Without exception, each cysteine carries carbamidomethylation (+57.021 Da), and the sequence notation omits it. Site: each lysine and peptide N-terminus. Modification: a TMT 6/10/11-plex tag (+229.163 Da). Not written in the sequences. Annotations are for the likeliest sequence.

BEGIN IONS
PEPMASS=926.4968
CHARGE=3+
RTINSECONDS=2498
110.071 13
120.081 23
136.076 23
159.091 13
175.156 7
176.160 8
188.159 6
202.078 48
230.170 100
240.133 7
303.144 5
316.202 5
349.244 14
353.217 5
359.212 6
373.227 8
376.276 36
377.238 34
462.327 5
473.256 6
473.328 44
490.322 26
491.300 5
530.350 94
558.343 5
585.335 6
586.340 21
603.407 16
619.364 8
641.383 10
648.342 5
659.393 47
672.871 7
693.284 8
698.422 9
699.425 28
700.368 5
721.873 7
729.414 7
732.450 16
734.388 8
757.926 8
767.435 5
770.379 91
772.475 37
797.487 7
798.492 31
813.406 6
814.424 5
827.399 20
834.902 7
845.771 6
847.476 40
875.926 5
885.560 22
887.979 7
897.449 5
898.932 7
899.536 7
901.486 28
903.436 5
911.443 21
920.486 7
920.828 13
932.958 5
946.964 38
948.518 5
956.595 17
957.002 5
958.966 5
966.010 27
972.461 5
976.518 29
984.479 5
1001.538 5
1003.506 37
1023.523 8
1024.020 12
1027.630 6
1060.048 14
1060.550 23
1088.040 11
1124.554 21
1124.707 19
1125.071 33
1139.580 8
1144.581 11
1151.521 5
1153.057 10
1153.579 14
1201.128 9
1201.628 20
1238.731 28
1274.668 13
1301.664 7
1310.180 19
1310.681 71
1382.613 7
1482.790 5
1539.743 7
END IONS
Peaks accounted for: 376.276 -> y1 +K, 473.328 -> y2 +P, 530.350 -> y3 +G, 659.393 -> y4 +E, 772.475 -> y5 +L, 885.560 -> y6 +L, 956.595 -> y7 +A, 1027.630 -> y8 +A, 1238.731 -> y10 +NP, 1482.790 -> y12 +ED, 901.486 -> y14^2+ +YR, 966.010 -> y15^2+ +E, 1023.523 -> y16^2+ +D, 1088.040 -> y17^2+ +E, 1144.581 -> y18^2+ +L, 1201.128 -> y19^2+ +L, 377.238 -> b1 +F, 490.322 -> b2 +L, 603.407 -> b3 +L, 732.450 -> b4 +E, 847.476 -> b5 +D, 976.518 -> b6 +E, 1139.580 -> b7 +Y, 648.342 -> b8^2+ +R, 1539.743 -> b10 +ED, 770.379 -> b10^2+, 827.399 -> b11^2+ +N, 875.926 -> b12^2+ +P, 911.443 -> b13^2+ +A, 946.964 -> b14^2+ +A, 1003.506 -> b15^2+ +L, 1060.048 -> b16^2+ +L, 641.383 -> y4-H2O, 957.002 -> y15-H2O^2+, 349.244 -> a1, 462.327 -> a2, 948.518 -> a6, 920.486 -> prec-H2O^3+, 920.828 -> prec-NH3^3+, 240.133 -> internal-PAA, 353.217 -> internal-PAAL, 120.081 -> imm(F), 136.076 -> imm(Y), 230.170 -> tag ion, 1024.020 -> y16^2+ iso1, 1060.550 -> b16^2+ iso1, 1201.628 -> y19^2+ iso1
Best candidate: FLLEDEYREDNPAALLEGPK (confidence 99%)
PTMs: only the fixed ones | Elemental formula: C120[13C]8H199N27[15N]2O39 | Calculated monoisotopic mass: 2776.4689 Da | Cleavages seen: 18 of 19 | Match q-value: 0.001 | Protein match: Tyrosine recombinase XerC (xerD, A0A411DP27) | Residues: 86-105 | Observed mass: 2776.469 Da

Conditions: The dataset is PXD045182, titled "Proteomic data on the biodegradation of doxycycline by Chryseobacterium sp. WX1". The sample was prepared from Chryseobacterium sp. P567. Sample conditions: strain: WX1; material: cells; time: 24 h; medium: doxycycline degradation medium. Digestion of the proteins employed trypsin. The instrument was Orbitrap Exploris 480, and the fragmentation method was HCD.